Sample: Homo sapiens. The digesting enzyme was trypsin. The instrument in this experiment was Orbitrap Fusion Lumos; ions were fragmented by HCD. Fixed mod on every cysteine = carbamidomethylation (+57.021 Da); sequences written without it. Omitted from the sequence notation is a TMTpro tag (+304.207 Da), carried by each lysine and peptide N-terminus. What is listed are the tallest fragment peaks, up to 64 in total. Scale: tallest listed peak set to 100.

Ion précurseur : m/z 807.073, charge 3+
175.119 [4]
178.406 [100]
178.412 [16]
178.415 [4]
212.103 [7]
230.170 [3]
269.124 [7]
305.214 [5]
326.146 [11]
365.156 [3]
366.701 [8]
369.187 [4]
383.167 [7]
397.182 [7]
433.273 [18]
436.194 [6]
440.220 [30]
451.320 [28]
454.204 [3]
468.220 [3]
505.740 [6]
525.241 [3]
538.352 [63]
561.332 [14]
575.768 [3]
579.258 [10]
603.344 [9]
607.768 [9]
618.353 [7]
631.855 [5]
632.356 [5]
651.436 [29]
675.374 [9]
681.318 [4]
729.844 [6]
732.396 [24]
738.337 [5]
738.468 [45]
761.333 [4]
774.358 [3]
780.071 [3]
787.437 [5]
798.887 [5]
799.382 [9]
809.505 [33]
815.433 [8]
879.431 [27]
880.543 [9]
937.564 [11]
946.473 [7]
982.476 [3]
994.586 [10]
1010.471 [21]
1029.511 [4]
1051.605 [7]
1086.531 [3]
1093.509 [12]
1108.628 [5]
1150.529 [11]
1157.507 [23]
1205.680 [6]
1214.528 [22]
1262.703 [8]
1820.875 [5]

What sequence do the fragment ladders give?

The neutral mass of the precursor (m/z 807.073, 3+) is 2418.197 Da.

y ladder from the C-terminus, baseline water + proton = 19.018:
y1 451.320: +432.302 = K(+304.21)
y2 538.352: +87.032 = S
y3 651.436: +113.084 = L/I
y4 738.468: +87.032 = S
y5 809.505: +71.037 = A
y6 880.543: +71.038 = A
y7 937.564: +57.021 = G
y8 994.586: +57.022 = G
y9 1051.605: +57.019 = G
y10 1108.628: +57.023 = G
y11 1205.680: +97.052 = P
y12 1262.703: +57.023 = G
The last y ion falls 1156.50 short of MH+, which corresponds to a gap of unknown composition

b series, read from the N-terminus, starting from a proton (1.007):
b1 433.273: +432.266 = Q with the terminal +304.21
b2 561.332: +128.059 = Q
b3 618.353: +57.021 = G
b4 675.374: +57.021 = G
b5 732.396: +57.022 = G
b6 879.431: +147.035 = M(+15.99)
b7 1010.471: +131.040 = M
b8 1157.507: +147.036 = M(+15.99)
b9 1214.528: +57.021 = G

The matching peptide is QQGGGM(+15.99)MM(+15.99)GPGGGGAASLSK; 2418.195 Da is its calculated mass. The ladders do not distinguish L from I.

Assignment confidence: 99%
Identified fragments:
y1: 451.32
y2: 538.35
y3: 651.44
y4: 738.47
y5: 809.51
y6: 880.54
y7: 937.56
y8: 994.59
y9: 1051.61
y10: 1108.63
y11: 1205.68
y11²⁺: 603.34
y12: 1262.70
y12²⁺: 631.86
b1: 433.27
b2: 561.33
b3: 618.35
b4: 675.37
b5: 732.40
b6: 879.43
b7: 1010.47
b8: 1157.51
b9: 1214.53
b6-CH4SO: 815.43
b7-CH4SO: 946.47
b8-CH4SO: 1093.51
b9-CH4SO: 1150.53
a7: 982.48
internal-GPG: 212.10
internal-GPGG: 269.12
internal-PGGGG: 326.15
internal-PGGGGA: 397.18
cleaved tag: 305.21
y12²⁺+i: 632.36